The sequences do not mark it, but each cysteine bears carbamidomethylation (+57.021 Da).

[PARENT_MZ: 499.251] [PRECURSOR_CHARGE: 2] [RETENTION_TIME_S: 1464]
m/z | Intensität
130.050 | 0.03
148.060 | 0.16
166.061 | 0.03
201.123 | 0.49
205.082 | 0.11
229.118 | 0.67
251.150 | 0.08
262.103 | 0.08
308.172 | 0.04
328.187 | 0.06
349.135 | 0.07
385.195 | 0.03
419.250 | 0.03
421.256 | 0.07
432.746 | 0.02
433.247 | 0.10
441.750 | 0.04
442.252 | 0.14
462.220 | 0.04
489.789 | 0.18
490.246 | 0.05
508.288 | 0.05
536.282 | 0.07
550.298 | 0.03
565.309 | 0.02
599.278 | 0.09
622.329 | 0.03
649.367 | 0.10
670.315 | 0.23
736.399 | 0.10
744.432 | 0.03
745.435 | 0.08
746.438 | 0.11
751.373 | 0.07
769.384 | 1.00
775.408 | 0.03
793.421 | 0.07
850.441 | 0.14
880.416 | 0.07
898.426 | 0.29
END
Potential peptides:
1) VEVAHISGGE - 99%
Modified residues: none
Calculated mass: 996.4876 Da
Intensity explained: 84%
Stretches of unproven order: none
Labelled peaks: 769.384 -> y8; 229.118 -> b2; 201.123 -> a2; 898.426 -> y9; 670.315 -> y7; 148.060 -> y1; 850.441 -> b9; 205.082 -> y2; 649.367 -> b6; 736.399 -> b7; 599.278 -> y6; 251.150 -> int(HI); 262.103 -> y3; 751.373 -> y8-H2O; 421.256 -> int(VAHI); 793.421 -> b8; 880.416 -> y9-H2O; 536.282 -> b5; 349.135 -> y4; 328.187 -> b3; 508.288 -> a5; 490.246 -> precursor-H2O++; 462.220 -> y5; 308.172 -> int(VAH); 775.408 -> b8-H2O; 385.195 -> y8++; 130.050 -> y1-H2O

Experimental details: The sample: run type: standard. Fragmentation type: HCD. Source: synthetic peptides.